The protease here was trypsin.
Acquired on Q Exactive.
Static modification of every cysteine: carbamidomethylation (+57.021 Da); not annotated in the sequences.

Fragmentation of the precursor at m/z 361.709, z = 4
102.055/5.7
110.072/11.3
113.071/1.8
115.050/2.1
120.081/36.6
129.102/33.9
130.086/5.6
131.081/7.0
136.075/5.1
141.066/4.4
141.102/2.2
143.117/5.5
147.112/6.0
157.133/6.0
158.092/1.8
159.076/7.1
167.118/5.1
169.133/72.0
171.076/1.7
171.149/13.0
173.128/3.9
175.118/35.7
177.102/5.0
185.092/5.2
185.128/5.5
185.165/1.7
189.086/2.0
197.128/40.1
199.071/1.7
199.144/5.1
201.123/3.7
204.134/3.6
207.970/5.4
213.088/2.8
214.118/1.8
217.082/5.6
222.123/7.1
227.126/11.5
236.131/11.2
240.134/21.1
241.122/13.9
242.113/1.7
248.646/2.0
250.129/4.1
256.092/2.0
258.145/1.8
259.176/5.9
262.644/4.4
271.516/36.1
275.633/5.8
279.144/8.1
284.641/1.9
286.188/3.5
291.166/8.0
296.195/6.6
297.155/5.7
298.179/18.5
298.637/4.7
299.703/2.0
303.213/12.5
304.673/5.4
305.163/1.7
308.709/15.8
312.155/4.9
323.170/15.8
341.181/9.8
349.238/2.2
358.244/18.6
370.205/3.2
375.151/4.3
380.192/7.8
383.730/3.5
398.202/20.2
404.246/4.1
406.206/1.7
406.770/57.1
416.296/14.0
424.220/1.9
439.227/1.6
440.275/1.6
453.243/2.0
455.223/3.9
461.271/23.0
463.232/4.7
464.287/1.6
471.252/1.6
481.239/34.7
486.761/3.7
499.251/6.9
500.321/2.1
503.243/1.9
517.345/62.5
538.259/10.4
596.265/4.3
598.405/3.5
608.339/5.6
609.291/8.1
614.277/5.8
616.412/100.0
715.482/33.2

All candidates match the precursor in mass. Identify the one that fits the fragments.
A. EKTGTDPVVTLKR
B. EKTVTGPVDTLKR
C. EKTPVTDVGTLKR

Answer: A (EKTGTDPVVTLKR).

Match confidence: 99%
Identified fragments: 175.12 [y1] | 303.21 [y2] | 416.30 [y3] | 517.35 [y4] | 259.18 [y4^2+] | 616.41 [y5] | 308.71 [y5^2+] | 715.48 [y6] | 358.24 [y6^2+] | 406.77 [y7^2+] | 271.52 [y7^3+] | 464.29 [y8^2+] | 258.15 [b2] | 158.09 [y1-NH3] | 286.19 [y2-NH3] | 500.32 [y4-NH3] | 598.41 [y5-H2O] | 299.70 [y5-H2O^2+] | 349.24 [y6-H2O^2+] | 240.13 [b2-H2O] | 341.18 [b3-H2O] | 398.20 [b4-H2O] | 499.25 [b5-H2O] | 250.13 [b5-H2O^2+] | 614.28 [b6-H2O] | 102.06 [a1] | 131.08 [internal-TG-CO] | 141.07 [internal-TG-H2O] | 159.08 [internal-TG] | 169.13 [internal-PV-CO] | 171.15 [internal-VV-CO] | 173.13 [internal-VT-CO] | 185.09 [internal-DP-CO] | 189.09 [internal-TD-CO] | 197.13 [internal-PV] | 199.07 [internal-TD-H2O] | 199.14 [internal-VV] | 201.12 [internal-VT] | 213.09 [internal-DP] | 217.08 [internal-TD] | 296.20 [internal-PVV] | 312.16 [internal-DPV] | 375.15 [internal-TGTD]